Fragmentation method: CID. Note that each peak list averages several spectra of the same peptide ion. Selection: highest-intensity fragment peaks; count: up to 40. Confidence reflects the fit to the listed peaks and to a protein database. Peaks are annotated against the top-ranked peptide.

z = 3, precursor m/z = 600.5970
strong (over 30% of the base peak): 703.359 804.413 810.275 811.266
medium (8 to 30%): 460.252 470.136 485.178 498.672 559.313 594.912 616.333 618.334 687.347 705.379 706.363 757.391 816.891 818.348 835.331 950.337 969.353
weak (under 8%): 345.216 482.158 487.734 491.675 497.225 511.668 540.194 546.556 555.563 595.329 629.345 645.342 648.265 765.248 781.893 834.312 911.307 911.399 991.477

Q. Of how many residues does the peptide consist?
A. 16 residues long.

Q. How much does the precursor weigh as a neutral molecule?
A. Evaluating 3 × (m/z − 1.00728) gives 1798.769 Da.

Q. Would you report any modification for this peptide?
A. Yes. Modification(s): carbamidomethylation on C1.

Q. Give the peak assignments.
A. {"345.216": "y3", "460.252": "y4", "559.313": "y5", "616.333": "y6", "703.359": "y7", "804.413": "y8", "470.136": "b4", "810.275": "b7", "498.672": "b8^2+", "540.194": "b9-H2O^2+", "594.912": "parent-NH3^3+", "811.266": "b7 isotope"}

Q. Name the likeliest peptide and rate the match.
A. C(+57.02)DHGPENWTSGVDLGR
P(correct): 99%

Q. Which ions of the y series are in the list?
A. y3, y4, y5, y6, y7 and y8.